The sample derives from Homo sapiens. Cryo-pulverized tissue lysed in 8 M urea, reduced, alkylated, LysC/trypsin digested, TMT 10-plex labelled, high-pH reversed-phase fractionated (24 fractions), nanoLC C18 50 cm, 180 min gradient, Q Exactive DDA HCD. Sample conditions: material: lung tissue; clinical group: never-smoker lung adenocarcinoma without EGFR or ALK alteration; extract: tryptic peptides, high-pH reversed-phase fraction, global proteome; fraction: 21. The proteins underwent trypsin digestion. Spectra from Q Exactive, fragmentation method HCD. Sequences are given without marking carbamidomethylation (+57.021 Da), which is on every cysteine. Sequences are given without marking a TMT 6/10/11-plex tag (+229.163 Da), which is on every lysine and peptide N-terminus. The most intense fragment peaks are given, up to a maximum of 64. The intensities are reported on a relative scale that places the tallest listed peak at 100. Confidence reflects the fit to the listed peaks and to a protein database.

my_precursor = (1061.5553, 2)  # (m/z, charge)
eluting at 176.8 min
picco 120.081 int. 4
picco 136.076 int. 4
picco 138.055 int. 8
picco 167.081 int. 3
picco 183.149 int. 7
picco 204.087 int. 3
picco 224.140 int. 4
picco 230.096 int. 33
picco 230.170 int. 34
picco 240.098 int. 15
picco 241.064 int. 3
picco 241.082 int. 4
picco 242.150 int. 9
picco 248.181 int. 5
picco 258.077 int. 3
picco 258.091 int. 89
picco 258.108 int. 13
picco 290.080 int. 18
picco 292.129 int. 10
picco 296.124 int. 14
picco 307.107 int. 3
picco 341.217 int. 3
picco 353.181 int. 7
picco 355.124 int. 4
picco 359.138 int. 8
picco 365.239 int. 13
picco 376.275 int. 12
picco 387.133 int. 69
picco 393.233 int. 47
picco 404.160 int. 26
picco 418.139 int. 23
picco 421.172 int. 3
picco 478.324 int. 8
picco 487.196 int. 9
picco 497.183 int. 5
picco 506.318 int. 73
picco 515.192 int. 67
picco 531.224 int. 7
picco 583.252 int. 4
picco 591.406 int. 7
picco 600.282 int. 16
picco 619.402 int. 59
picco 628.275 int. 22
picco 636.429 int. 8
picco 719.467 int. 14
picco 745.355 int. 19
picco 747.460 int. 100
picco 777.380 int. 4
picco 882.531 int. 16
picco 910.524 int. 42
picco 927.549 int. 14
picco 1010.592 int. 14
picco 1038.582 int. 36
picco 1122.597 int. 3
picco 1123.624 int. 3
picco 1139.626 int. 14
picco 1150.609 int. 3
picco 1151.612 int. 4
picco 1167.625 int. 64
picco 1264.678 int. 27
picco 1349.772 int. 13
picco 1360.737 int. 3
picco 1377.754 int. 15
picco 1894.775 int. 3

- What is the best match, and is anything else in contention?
  YLLQYQEPIPCEQLV
P(correct): 99%
Could also be: none found

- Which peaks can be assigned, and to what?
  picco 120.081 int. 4 [unassigned]
picco 136.076 int. 4 [imm. Y]
picco 138.055 int. 8 [unassigned]
picco 167.081 int. 3 [unassigned]
picco 183.149 int. 7 [unassigned]
picco 204.087 int. 3 [unassigned]
picco 224.140 int. 4 [unassigned]
picco 230.096 int. 33 [int. PC-28]
picco 230.170 int. 34 [intact tag]
picco 240.098 int. 15 [int. QE-18]
picco 241.064 int. 3 [unassigned]
picco 241.082 int. 4 [unassigned]
picco 242.150 int. 9 [int. LQ]
picco 248.181 int. 5 [unassigned]
picco 258.077 int. 3 [unassigned]
picco 258.091 int. 89 [int. PC]
picco 258.108 int. 13 [int. QE]
picco 290.080 int. 18 [int. CE]
picco 292.129 int. 10 [int. QY]
picco 296.124 int. 14 [unassigned]
picco 307.107 int. 3 [unassigned]
picco 341.217 int. 3 [y3-18]
picco 353.181 int. 7 [unassigned]
picco 355.124 int. 4 [unassigned]
picco 359.138 int. 8 [unassigned]
picco 365.239 int. 13 [a1]
picco 376.275 int. 12 [unassigned]
picco 387.133 int. 69 [int. PCE]
picco 393.233 int. 47 [b1]
picco 404.160 int. 26 [unassigned]
picco 418.139 int. 23 [int. CEQ]
picco 421.172 int. 3 [int. YQE]
picco 478.324 int. 8 [a2]
picco 487.196 int. 9 [unassigned]
picco 497.183 int. 5 [unassigned]
picco 506.318 int. 73 [b2]
picco 515.192 int. 67 [int. PCEQ]
picco 531.224 int. 7 [int. CEQL]
picco 583.252 int. 4 [unassigned]
picco 591.406 int. 7 [a3]
picco 600.282 int. 16 [unassigned]
picco 619.402 int. 59 [b3]
picco 628.275 int. 22 [int. PCEQL]
picco 636.429 int. 8 [unassigned]
picco 719.467 int. 14 [a4]
picco 745.355 int. 19 [y6]
picco 747.460 int. 100 [b4]
picco 777.380 int. 4 [unassigned]
picco 882.531 int. 16 [a5]
picco 910.524 int. 42 [b5]
picco 927.549 int. 14 [unassigned]
picco 1010.592 int. 14 [a6]
picco 1038.582 int. 36 [b6]
picco 1122.597 int. 3 [unassigned]
picco 1123.624 int. 3 [unassigned]
picco 1139.626 int. 14 [a7]
picco 1150.609 int. 3 [b7-17]
picco 1151.612 int. 4 [b7-17+i]
picco 1167.625 int. 64 [b7]
picco 1264.678 int. 27 [b8]
picco 1349.772 int. 13 [a9]
picco 1360.737 int. 3 [b9-17]
picco 1377.754 int. 15 [b9]
picco 1894.775 int. 3 [unassigned]